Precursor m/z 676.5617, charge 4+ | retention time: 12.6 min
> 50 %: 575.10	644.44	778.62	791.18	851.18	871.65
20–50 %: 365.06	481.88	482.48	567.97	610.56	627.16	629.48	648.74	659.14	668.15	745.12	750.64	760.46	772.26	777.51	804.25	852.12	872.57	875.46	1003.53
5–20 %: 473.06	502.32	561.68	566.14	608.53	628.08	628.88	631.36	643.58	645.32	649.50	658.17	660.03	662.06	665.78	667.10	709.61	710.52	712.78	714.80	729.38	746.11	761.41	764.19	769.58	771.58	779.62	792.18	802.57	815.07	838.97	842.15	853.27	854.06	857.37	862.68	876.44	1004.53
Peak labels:
y17^2: 851.18
b16^2: 871.65
b14^2: 778.62
y11^2: 575.10
y9^2: 481.88
y17^3: 567.97
b7: 875.46
y6 or y19^3: 648.74
y7: 777.51
y18^3: 610.56
b6: 760.46
y15^2: 745.12
b8: 1003.53
y14^2: 709.61
b7+i: 876.44
b5: 631.36
b6+i: 761.41
b8+i: 1004.53
b10^2: 608.53
b4: 502.32
y16^2: 802.57
b7-18: 857.37
Candidate peptides:
  ERSEEEDKPDAGPDADGKESTAIEK: secure
Modified residues: none; Elemental formula: C109H175N31O49; Theoretical neutral mass: 2702.2155 Da; Precursor mass error: +0.8 ppm; Matched intensity: 48%; Backbone bonds with an ion: 11 of 24; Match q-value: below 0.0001; From protein: A-kinase anchor protein 12 (Akap12, Q5QD51); Residues: 1464-1488; Organism: Rattus norvegicus; Measured neutral mass: 2702.218 Da; Order not shown by the fragments: E1-E4, G12-D14, A15-D16, G17-K18, E19-K25

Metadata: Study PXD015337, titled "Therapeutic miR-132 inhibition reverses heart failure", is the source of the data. Sample source (organism): Rattus norvegicus. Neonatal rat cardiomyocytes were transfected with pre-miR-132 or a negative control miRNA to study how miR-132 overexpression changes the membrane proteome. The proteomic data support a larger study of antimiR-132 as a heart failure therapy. Conditions of this sample: material: neonatal rat cardiomyocytes, membrane protein fraction. Protein cleavage by trypsin. Acquisition was done on Orbitrap Fusion Lumos. Fragment m/z values are accurate only to about 0.5.